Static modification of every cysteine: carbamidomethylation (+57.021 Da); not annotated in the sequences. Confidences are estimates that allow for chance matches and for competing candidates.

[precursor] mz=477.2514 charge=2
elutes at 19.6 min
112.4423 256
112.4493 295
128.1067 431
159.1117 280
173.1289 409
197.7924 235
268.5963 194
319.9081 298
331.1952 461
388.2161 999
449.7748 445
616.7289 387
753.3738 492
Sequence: VTTTYGPSK, 90%
PTMs: none | Error: +1.8 ppm | Backbone bonds with an ion: 3 of 8 | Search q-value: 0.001 | Precursor neutral mass: 952.488 Da
Identified fragments: a2 = 173.1289; y3 = 331.1952; y4 = 388.2161; y7 = 753.3738

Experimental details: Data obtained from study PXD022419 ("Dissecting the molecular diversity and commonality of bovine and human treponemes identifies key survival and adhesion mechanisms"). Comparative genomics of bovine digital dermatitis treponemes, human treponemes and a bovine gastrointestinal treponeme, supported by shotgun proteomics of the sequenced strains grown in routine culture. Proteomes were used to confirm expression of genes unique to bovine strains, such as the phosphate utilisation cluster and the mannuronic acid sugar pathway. Experimental condition: organism: Treponema pedis; material: cell pellet. Peptides were produced with trypsin as the protease. Data were collected on Q Exactive.